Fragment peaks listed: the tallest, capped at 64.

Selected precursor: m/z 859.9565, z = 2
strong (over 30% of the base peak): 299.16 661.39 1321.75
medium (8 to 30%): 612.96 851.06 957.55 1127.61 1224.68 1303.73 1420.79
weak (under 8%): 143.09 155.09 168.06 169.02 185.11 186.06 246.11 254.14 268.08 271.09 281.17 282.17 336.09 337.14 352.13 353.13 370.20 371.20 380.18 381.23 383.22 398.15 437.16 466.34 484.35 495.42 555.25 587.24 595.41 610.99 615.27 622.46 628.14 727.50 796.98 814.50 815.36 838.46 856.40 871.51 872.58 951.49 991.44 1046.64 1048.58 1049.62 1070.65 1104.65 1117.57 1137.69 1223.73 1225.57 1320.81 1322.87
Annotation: y11 1321.75; y11^2+ 661.39; b3 299.16; y10 1224.68; y10^2+ 612.96; y9 1127.61; y12 1420.79; y7 957.55; y11-H2O 1303.73; parent-H2O^2+ 851.06; b2 186.06; b4-H2O 380.18; b3-NH3 282.17; y5 727.50; b3-H2O 281.17; b4 398.15; y11 13C 1322.87; y1 185.11; a13 1320.81; y6-H2O 838.46; y10 13C 1225.57; a4 370.20; y8 1070.65; y4-H2O 595.41; y3 484.35; y3-H2O 466.34; a3 271.09; b5 495.42; y6 856.40
Best candidate: QGIVPPGLTENELWR[+10.0083] [near certain]
Mods: a heavy SILAC label on R15; Theoretical neutral mass: 1717.9027 Da; Precursor mass error: -2.5 ppm; Intensity explained: 82%; Protein match: Sideroflexin-1 (SFXN1, Q9H9B4); Species: Homo sapiens; Neutral mass: 1717.898 Da; Stretches of unproven order: Q1-G2, N11-E12, L13-W14

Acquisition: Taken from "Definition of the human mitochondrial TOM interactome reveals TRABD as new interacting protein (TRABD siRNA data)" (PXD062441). Material from Homo sapiens was analysed. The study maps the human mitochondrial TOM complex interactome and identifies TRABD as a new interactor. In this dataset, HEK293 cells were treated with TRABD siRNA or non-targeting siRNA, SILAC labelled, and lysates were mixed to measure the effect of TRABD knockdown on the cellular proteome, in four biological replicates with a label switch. The sample: strain: HEK293 Flp-In T-REx; material: whole cell lysate; medium: SILAC DMEM high glucose with 10% dialyzed FBS; time: 72 h after siRNA transfection; silac mix: TRABD siRNA versus non-targeting siRNA. The protease here was trypsin. Spectra were recorded on Orbitrap Ascend using HCD fragmentation. Fragment tolerance: 0.5 m/z.